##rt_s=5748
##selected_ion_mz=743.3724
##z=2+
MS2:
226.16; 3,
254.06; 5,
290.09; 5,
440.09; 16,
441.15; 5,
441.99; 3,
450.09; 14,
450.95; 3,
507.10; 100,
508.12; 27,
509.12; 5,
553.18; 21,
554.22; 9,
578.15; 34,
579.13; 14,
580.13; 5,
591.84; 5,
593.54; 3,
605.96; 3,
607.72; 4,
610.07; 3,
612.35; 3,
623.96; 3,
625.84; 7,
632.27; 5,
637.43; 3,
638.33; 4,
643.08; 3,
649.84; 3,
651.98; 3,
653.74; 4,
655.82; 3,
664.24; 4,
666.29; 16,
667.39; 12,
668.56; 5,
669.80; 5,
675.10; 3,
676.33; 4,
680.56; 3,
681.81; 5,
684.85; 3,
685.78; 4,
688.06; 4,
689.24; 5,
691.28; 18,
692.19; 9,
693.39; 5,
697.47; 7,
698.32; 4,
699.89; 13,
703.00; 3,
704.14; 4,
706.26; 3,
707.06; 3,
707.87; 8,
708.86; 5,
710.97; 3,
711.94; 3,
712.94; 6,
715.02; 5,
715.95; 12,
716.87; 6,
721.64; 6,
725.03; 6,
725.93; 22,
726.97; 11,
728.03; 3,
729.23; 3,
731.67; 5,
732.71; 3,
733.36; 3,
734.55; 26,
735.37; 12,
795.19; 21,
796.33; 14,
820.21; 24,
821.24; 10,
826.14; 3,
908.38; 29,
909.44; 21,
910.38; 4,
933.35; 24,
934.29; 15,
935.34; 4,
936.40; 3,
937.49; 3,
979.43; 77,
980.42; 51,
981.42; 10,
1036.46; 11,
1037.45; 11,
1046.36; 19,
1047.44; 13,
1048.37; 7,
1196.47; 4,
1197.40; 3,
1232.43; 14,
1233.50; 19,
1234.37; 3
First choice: (+26)-NIGEILELAGC(cam)DR - very likely, 90%
Modifications: an acetaldehyde adduct on the N-terminus and carbamidomethylation on C11; Calculated monoisotopic mass: 1484.7293 Da; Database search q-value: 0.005; Protein: Transaldolase B (talB, P0A871); Position in protein: 229-241; Precursor neutral mass: 1484.730 Da; Order taken from the database: N1-I2, G3-E4, D12-R13
Peak labels:
| m/z | ion |
|---|---|
| 290.09 | y2+ |
| 450.09 | y3+ |
| 507.10 | y4+ |
| 578.15 | y5+ |
| 691.28 | y6+ |
| 820.21 | y7+ |
| 933.35 | y8+ |
| 1046.36 | y9+ |
| 1232.43 | y11+ |
| 254.06 | b2+ |
| 440.09 | b4+ |
| 553.18 | b5+ |
| 666.29 | b6+ |
| 795.19 | b7+ |
| 908.38 | b8+ |
| 979.43 | b9+ |
| 1036.46 | b10+ |
| 1196.47 | b11+ |
| 638.33 | a6+ |
| 734.55 | p-H2O++ |
| 441.15 | b4+ 13C |
| 450.95 | y3+ 13C |
| 508.12 | y4+ 13C |
| 554.22 | b5+ 13C |
| 579.13 | y5+ 13C |
| 692.19 | y6+ 13C |
| 796.33 | b7+ 13C |
| 821.24 | y7+ 13C |
| 909.44 | b8+ 13C |
| 934.29 | y8+ 13C |
| 980.42 | b9+ 13C |
| 1047.44 | y9+ 13C |
| 1197.40 | b11+ 13C |

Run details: Sample: Escherichia coli. Sample details: method: C18 nanoLC, Orbitrap Fusion Lumos, positive mode, DDA CID. Digestion enzyme: trypsin. The spectra were recorded with CID fragmentation. Fragment m/z values are accurate only to about 0.5.